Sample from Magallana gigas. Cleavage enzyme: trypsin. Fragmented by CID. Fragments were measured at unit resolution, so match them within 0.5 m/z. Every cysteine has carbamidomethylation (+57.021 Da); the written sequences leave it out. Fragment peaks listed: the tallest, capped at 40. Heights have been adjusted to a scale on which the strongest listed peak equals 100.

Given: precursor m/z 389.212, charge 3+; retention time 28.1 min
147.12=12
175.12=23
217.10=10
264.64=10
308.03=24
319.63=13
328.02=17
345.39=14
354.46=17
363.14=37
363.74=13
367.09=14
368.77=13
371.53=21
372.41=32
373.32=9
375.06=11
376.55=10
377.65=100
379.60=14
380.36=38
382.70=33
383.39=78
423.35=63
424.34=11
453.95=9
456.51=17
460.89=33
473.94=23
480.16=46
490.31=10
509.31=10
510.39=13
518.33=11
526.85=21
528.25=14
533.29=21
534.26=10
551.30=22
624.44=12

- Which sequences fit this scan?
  {"IREESQYLK": 0.99}

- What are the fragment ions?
  - 147.12: y1
- 264.64: b4(2+)
- 319.63: y5(2+)
- 363.14: b6-H2O(2+)
- 372.41: b6(2+)
- 383.39: p-H2O(3+)
- 423.35: y3
- 424.34: y3+i
- 453.95: b7(2+)
- 510.39: b8(2+)
- 526.85: y8(2+)
- 528.25: b4
- 551.30: y4

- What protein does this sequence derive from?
  Uncharacterized protein (A0A8W8JGS9), residues 117 to 125; the same sequence is also encoded elsewhere (other genes: 1).